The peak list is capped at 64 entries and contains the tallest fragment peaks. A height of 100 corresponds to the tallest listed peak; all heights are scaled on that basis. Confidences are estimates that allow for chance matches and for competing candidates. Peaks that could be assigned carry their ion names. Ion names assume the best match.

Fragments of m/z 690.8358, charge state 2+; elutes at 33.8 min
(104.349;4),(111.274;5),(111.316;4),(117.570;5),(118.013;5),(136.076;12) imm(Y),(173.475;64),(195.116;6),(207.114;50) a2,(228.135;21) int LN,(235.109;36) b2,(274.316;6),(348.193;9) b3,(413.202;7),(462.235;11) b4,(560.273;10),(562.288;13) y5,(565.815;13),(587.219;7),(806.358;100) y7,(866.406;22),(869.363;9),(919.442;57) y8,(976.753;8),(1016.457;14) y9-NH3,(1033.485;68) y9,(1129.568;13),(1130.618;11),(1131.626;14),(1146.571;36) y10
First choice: AYLNIDENDVSK
Reliability: 90%
Mods: none
Calculated mass: 1379.6569 Da
Precursor mass error: +0.1 ppm
Explained intensity: 67%
Bond coverage: 5 of 11
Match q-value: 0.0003
Protein match: Isoleucine--tRNA ligase, cytoplasmic (irs1, B6K4I4)
Protein positions: 782-793
Precursor neutral mass: 1379.657 Da

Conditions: Organism of origin: Schizosaccharomyces japonicus. Experimental condition: material: vegetative cells; genotype: Pab2-TurboID fusion; treatment: bait: Pab2-TurboID proximity labeling; extract: streptavidin enrichment of biotinylated proteins. Cleavage enzyme: trypsin. Setup: Orbitrap Fusion, HCD.